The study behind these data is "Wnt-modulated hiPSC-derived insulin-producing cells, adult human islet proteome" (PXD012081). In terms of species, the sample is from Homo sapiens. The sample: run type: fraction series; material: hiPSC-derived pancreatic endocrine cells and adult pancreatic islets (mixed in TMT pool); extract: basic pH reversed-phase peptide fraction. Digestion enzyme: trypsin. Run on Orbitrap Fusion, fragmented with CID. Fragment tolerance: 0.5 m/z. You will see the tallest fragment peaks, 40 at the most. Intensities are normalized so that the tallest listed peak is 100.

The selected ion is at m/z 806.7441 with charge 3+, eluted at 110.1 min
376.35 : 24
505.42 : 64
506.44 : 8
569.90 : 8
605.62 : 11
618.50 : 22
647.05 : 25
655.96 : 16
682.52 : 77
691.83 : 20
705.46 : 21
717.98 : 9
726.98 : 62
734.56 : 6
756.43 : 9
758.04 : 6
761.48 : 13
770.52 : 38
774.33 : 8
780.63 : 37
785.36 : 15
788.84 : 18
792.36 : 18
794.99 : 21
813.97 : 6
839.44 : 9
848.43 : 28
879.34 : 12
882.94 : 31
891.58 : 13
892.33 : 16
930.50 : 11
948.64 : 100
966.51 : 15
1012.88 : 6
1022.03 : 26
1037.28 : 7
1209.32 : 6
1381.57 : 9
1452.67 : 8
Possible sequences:
- (tmt)-LDFEQEM(ox)ATAASSSSLEK(tmt) - near certain
PTMs: a TMT 6/10/11-plex tag on the N-terminus, oxidation on M7 and a TMT 6/10/11-plex tag on K18 | Theoretical neutral mass: 2417.2038 Da | Precursor error: +2.8 ppm | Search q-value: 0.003 | Precursor neutral mass: 2417.210 Da
What each peak is:
376.35 : 24 "y1"
505.42 : 64 "y2"
506.44 : 8 "y2 iso1"
569.90 : 8 "b7^2+"
605.62 : 11 "?"
618.50 : 22 "y3"
647.05 : 25 "b9-H2O^2+"
655.96 : 16 "b9^2+"
682.52 : 77 "b10-H2O^2+"
691.83 : 20 "?"
705.46 : 21 "y4"
717.98 : 9 "b11-H2O^2+"
726.98 : 62 "b11^2+"
734.56 : 6 "b4"
756.43 : 9 "?"
758.04 : 6 "?"
761.48 : 13 "b12-H2O^2+"
770.52 : 38 "b12^2+"
774.33 : 8 "?"
780.63 : 37 "?"
785.36 : 15 "?"
788.84 : 18 "?"
792.36 : 18 "y5"
794.99 : 21 "?"
813.97 : 6 "b13^2+"
839.44 : 9 "?"
848.43 : 28 "b14-H2O^2+"
879.34 : 12 "y6"
882.94 : 31 "?"
891.58 : 13 "?"
892.33 : 16 "?"
930.50 : 11 "?"
948.64 : 100 "b16-H2O^2+ or y7-H2O"
966.51 : 15 "y7"
1012.88 : 6 "b17-H2O^2+"
1022.03 : 26 "b17^2+"
1037.28 : 7 "?"
1209.32 : 6 "?"
1381.57 : 9 "b10"
1452.67 : 8 "b11"